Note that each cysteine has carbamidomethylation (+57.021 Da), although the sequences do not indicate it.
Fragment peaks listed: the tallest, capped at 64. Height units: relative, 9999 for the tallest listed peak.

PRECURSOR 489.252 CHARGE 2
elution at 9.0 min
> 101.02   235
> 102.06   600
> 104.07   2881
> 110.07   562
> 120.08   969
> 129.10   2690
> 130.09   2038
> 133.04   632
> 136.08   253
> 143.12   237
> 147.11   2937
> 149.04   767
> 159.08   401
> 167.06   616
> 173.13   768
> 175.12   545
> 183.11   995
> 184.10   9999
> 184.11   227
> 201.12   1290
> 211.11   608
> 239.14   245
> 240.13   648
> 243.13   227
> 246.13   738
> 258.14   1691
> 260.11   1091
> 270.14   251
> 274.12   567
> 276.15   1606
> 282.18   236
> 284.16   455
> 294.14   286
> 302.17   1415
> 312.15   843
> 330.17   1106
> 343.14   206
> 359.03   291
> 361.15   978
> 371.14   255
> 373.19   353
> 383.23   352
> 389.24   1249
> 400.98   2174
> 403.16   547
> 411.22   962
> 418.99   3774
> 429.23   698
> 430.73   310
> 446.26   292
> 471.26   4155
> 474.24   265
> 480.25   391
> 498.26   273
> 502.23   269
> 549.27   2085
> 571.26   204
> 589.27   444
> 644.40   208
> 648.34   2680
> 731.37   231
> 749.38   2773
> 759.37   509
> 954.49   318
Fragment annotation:
E immonium	102.06
y1-H2O	129.10
y1-NH3	130.09
C(cam) immonium	133.04
y1	147.11
a1	201.12
y2-H2O	258.14
y2	276.15
a2	302.17
b2-H2O	312.15
b2	330.17
int. TVC-H2O	343.14
int. TVC	361.15
int. VCI	373.19
y3	389.24
int. CIE	403.16
b3-H2O	411.22
b3	429.23
int. TVCI	474.24
p-H2O++	480.25
int. VCIE	502.23
y4	549.27
b4-H2O	571.26
b4	589.27
y5	648.34
y6-H2O	731.37
y6	749.38
Top candidate: K[Succinyl]TVCIEK, strong
Modified residues: succinylation on K1
Chemical formula: C41H72N10O15S
Calculated monoisotopic mass: 976.4899 Da
Matched intensity: 45%
Source protein: Dihydrolipoyl dehydrogenase, mitochondrial (Dld, O08749)
Protein positions: 66-72
Measured neutral mass: 976.489 Da

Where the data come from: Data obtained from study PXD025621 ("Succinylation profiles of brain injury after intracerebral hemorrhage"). The sample was taken from Mus musculus. Recorded for this sample: strain: C57BL/6; material: brain tissue; treatment: sham (saline injection); time: 3 days after surgery; extract: succinyllysine-enriched peptides. The proteins underwent trypsin digestion. Spectra were acquired by HCD fragmentation; the instrument was Q Exactive HF.